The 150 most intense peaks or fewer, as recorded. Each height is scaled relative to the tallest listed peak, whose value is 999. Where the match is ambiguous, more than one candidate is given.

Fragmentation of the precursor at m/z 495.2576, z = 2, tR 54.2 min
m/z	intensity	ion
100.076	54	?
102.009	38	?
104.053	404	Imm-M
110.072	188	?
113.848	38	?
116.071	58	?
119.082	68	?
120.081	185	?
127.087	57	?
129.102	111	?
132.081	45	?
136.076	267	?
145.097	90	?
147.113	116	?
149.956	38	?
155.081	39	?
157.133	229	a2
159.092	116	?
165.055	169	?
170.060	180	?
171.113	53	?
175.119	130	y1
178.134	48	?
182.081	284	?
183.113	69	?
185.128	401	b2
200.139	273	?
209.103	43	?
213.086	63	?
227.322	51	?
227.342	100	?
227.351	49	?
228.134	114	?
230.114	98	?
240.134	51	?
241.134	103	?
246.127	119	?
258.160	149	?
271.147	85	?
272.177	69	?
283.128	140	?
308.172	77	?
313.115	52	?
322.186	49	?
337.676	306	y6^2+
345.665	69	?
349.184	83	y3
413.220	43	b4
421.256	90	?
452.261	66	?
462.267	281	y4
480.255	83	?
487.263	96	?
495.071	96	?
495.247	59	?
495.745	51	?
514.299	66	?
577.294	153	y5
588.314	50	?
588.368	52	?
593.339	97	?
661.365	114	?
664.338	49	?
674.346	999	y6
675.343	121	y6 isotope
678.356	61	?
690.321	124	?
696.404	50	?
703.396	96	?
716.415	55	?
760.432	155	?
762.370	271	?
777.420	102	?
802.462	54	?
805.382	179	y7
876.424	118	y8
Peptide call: LAMPDLSSR, very strong, 99%
Modified residues: none
Precursor mass error: -0.5 ppm
Backbone bonds with an ion: 7 of 8
Observed mass: 988.501 Da

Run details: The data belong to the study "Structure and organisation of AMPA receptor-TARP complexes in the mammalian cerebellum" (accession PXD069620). Origin (species): Sus scrofa domesticus. The sample: material: cerebellar synaptosome AMPA receptor complexes; treatment: GluA4 nanobody (Nb74) pull-down. Protease for the digest: trypsin. MS2 spectra: HCD, acquired on Q Exactive Plus.